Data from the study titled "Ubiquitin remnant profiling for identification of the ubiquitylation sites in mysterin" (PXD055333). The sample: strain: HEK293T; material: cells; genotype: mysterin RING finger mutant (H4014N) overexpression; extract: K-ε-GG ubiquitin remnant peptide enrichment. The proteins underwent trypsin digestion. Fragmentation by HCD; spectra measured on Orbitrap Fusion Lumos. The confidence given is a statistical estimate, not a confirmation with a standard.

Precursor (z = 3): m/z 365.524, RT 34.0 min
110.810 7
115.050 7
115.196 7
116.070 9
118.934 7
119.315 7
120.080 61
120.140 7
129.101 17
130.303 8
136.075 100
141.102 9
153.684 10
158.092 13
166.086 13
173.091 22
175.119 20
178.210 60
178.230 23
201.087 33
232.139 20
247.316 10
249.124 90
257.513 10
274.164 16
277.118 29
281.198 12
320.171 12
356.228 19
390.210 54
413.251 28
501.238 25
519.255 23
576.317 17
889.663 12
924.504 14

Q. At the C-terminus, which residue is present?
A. Arginine (R).

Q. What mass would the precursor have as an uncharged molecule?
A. Multiplying (m/z − 1.00728) by 3 gives a neutral mass of 1093.550 Da.

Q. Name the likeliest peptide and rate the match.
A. K(+114.04)GLYEGTGR
Certainty: 0.98

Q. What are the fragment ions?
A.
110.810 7 none
115.050 7 none
115.196 7 none
116.070 9 none
118.934 7 none
119.315 7 none
120.080 61 none
120.140 7 none
129.101 17 none
130.303 8 none
136.075 100 Y immonium
141.102 9 none
153.684 10 none
158.092 13 y1-NH3+
166.086 13 none
173.091 22 none
175.119 20 y1+
178.210 60 none
178.230 23 none
201.087 33 none
232.139 20 y2+
247.316 10 none
249.124 90 none
257.513 10 none
274.164 16 none
277.118 29 none
281.198 12 none
320.171 12 none
356.228 19 none
390.210 54 y4+
413.251 28 b3+
501.238 25 y5-H2O+
519.255 23 y5+
576.317 17 b4+
889.663 12 none
924.504 14 none